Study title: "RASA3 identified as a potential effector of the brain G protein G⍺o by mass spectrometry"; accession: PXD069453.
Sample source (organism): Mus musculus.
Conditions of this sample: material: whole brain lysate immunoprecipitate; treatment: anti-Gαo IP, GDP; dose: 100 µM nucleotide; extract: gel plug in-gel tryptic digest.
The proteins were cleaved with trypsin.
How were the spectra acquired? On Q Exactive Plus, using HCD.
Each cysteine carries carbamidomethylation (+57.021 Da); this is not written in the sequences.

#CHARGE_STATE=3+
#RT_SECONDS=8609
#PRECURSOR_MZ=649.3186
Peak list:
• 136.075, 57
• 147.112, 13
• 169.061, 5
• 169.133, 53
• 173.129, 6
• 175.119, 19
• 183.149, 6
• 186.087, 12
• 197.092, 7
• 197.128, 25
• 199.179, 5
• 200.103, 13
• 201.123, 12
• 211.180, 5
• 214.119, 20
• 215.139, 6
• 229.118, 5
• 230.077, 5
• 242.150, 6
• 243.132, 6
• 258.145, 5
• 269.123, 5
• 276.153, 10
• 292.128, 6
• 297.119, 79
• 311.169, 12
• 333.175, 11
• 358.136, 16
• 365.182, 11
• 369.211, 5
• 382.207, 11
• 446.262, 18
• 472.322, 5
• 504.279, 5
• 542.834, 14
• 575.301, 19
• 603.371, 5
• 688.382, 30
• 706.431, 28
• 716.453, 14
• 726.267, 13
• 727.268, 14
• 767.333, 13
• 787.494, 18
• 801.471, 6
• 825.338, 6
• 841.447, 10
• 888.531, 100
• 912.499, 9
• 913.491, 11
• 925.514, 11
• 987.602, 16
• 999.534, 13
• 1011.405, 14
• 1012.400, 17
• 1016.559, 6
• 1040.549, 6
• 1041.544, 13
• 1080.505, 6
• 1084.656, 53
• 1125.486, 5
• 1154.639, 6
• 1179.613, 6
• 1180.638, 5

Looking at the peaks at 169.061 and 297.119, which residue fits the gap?
Measured gap 128.058 versus residue mass 128.059: a match to glutamine (Q).

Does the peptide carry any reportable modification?
Yes. To be listed: cyclisation to pyroglutamate on the N-terminus.

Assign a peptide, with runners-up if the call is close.
[Gln->pyro-Glu]-QGQIDNQYQSLLELGEK - confident, 99%

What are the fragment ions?
136.075 is immonium Y, 147.112 is y_1, 169.061 is b_2, 258.145 is y_2-H2O, 269.123 is a_3, 276.153 is y_2, 297.119 is b_3, 333.175 is y_3, 358.136 is internal DNQ, 446.262 is y_4, 575.301 is y_5, 688.382 is y_6, 767.333 is b_7, 801.471 is y_7, 999.534 is y_9-NH3, 1016.559 is y_9, 1179.613 is y_10